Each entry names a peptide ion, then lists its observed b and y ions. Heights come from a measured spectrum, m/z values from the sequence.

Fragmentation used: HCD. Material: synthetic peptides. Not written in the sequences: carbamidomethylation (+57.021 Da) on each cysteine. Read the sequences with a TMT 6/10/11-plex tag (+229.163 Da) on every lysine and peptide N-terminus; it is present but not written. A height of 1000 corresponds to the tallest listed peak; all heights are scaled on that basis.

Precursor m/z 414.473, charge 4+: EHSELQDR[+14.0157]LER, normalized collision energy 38
175.1190;460 (y1)
248.6395;330 (b2(2+))
292.1555;110 (b3(2+))
294.1848;390 (y4(2+))
304.1616;130 (y2)
351.6983;50 (y5(2+))
356.6768;70 (b4(2+))
359.2128;1000 (b1)
413.2188;20 (b5(2+))
415.7276;190 (y6(2+))
417.2456;170 (y3)
432.8933;20 (y10(3+))
472.2696;390 (y7(2+))
494.2580;30 (b10(3+))
496.2717;300 (b2)
536.7909;210 (y8(2+))
580.3069;360 (y9(2+))
583.3038;40 (b3)
712.3463;50 (b4)

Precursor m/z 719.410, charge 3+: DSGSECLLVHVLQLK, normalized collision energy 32
345.1971;30 (b1)
376.2757;300 (y1)
432.2292;10 (b2)
483.8185;380 (y6(2+))
489.3598;300 (y2)
533.3527;80 (y7(2+))
576.2827;20 (b4)
589.8948;20 (y8(2+))
617.4184;430 (y3)
664.3293;900 (b10(2+))
705.3253;80 (b5)
713.8635;550 (b11(2+))
726.4521;20 (y10(2+))
730.5024;1000 (y4)
770.4056;240 (b12(2+))
829.5709;480 (y5)
834.4349;170 (b13(2+))
865.3559;170 (b6)
890.9769;70 (b14(2+))
906.5162;20 (y14(2+))
966.6298;320 (y6)
978.4400;310 (b7)
1065.6982;70 (y7)
1091.5240;340 (b8)
1178.7822;20 (y8)
1190.5924;500 (b9)

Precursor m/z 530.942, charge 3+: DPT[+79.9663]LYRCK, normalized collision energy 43
268.6568;20 (y2(2+))
345.1971;1000 (b1)
346.7074;20 (y3(2+))
376.2757;270 (y1)
428.2390;40 (y4(2+))
442.2499;50 (b2)
484.7811;80 (y5(2+))
536.3064;420 (y2)
855.4708;10 (y4)

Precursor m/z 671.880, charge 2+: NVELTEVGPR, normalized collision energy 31
175.1190;160 (y1)
272.1717;30 (y2)
329.1932;120 (y3)
344.2131;440 (b1)
428.2616;930 (y4)
443.2816;320 (b2)
557.3042;60 (y5)
572.3242;490 (b3)
658.3519;170 (y6)
685.4082;320 (b4)
771.4359;390 (y7)
786.4559;250 (b5)
900.4785;400 (y8)
915.4985;1000 (b6)
999.5469;340 (y9)
1014.5669;540 (b7)
1071.5884;380 (b8)

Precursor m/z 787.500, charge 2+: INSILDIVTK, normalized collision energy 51
343.2543;850 (b1)
376.2757;450 (y1)
457.2972;1000 (b2)
477.3234;360 (y2)
544.3292;1000 (b3)
576.3918;140 (y3)
657.4133;270 (b4)
689.4759;80 (y4)
770.4974;120 (b5)
804.5028;30 (y5)
885.5243;510 (b6)
917.5869;20 (y6)

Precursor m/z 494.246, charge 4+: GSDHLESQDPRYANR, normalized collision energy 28
175.1190;60 (y1)
313.6584;160 (b4(2+))
370.2004;60 (b5(2+))
388.7117;1000 (y6(2+))
434.7217;120 (b6(2+))
478.2378;40 (b7(2+))
489.2506;130 (b3)
523.2623;40 (y4)
542.2670;20 (b8(2+))
553.7705;20 (y9(2+))
599.7805;150 (b9(2+))
618.2918;40 (y10(2+))
626.3096;120 (b4)
739.3936;40 (b5)
868.4362;20 (b6)

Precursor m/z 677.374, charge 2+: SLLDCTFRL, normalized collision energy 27
288.2030;30 (y2)
317.2022;130 (b1)
430.2863;90 (b2)
435.2714;40 (y3)
543.3704;100 (b3)
611.8262;360 (b8(2+))
658.3973;1000 (b4)
696.3497;880 (y5)
811.3767;50 (y6)
818.4280;50 (b5)
919.4756;80 (b6)
924.4608;70 (y7)
1037.5448;50 (y8)

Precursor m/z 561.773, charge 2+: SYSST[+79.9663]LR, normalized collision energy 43
175.1190;1000 (y1)
288.2030;430 (y2)
317.2022;250 (b1)
480.2656;320 (b2)
567.2976;440 (b3)
654.3297;60 (b4)

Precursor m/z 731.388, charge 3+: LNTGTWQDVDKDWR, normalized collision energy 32
175.1190;80 (y1)
343.2543;80 (b1)
361.1983;1000 (y2)
417.2452;130 (y4(2+))
457.2972;40 (b2)
474.7587;10 (y5(2+))
524.2928;180 (y6(2+))
558.3448;30 (b3)
581.8063;10 (y7(2+))
615.3663;40 (b4)
716.4140;110 (b5)
738.8753;10 (y9(2+))
817.9099;20 (y11(2+))
833.4831;30 (y4)
858.9697;30 (b11(2+))
868.4337;20 (y12(2+))
902.4933;40 (b6)
916.4832;830 (b12(2+))
925.4551;60 (y13(2+))
948.5101;10 (y5)
1009.5228;70 (b13(2+))
1030.5519;20 (b7)
1047.5785;20 (y6)
1145.5789;110 (b8)
1162.6053;20 (y7)
1359.6742;60 (b10)

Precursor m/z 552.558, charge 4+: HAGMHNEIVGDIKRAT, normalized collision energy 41
120.0655;80 (y1)
184.1182;30 (b1(2+))
219.6367;80 (b2(2+))
248.1475;250 (b3(2+))
367.2291;360 (b1)
382.1972;250 (b5(2+))
409.2765;540 (y5(2+))
438.2662;230 (b2)
439.2187;390 (b6(2+))
466.7899;30 (y6(2+))
495.2877;1000 (b3)
503.7400;420 (b7(2+))
544.8349;430 (y8(2+))
560.2820;60 (b8(2+))
601.3770;250 (y9(2+))
626.3282;850 (b4)
665.8983;250 (y10(2+))
722.9197;320 (y11(2+))
763.3871;60 (b5)
791.4492;40 (y12(2+))
920.9987;30 (y15(2+))
989.5941;60 (y7)
1088.6625;50 (y8)
1201.7466;20 (y9)

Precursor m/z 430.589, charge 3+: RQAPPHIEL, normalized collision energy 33
132.1019;40 (y1)
261.1445;10 (y2)
293.1871;110 (b3(2+))
341.7135;170 (b4(2+))
390.2399;490 (b5(2+))
458.7693;1000 (b6(2+))
515.3114;50 (b7(2+))
579.8327;30 (b8(2+))
585.3670;10 (b3)
779.4725;10 (b5)

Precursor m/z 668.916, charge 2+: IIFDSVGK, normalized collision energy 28
343.2543;930 (b1)
376.2757;110 (y1)
433.2972;380 (y2)
456.3383;520 (b2)
532.3656;110 (y3)
603.4067;210 (b3)
619.3976;1000 (y4)
718.4337;880 (b4)
734.4246;230 (y5)
805.4657;90 (b5)
881.4930;370 (y6)
904.5341;110 (b6)
961.5556;30 (b7)
994.5771;400 (y7)

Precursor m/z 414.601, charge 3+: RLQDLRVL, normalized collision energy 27
132.1019;150 (y1)
193.6393;110 (b1(2+))
231.1703;70 (y2)
371.7241;1000 (b4(2+))
372.2242;400 (y6(2+))
387.2714;180 (y3)
428.2661;100 (b5(2+))
428.7662;60 (y7(2+))
499.3554;120 (b2)
500.3555;610 (y4)
615.3824;260 (y5)
743.4410;50 (y6)

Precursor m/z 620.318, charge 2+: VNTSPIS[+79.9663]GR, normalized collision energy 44
175.1190;1000 (y1)
232.1404;330 (y2)
329.2386;630 (b1)
443.2816;570 (b2)
544.3292;680 (b3)
631.3613;930 (b4)
841.4981;40 (b6)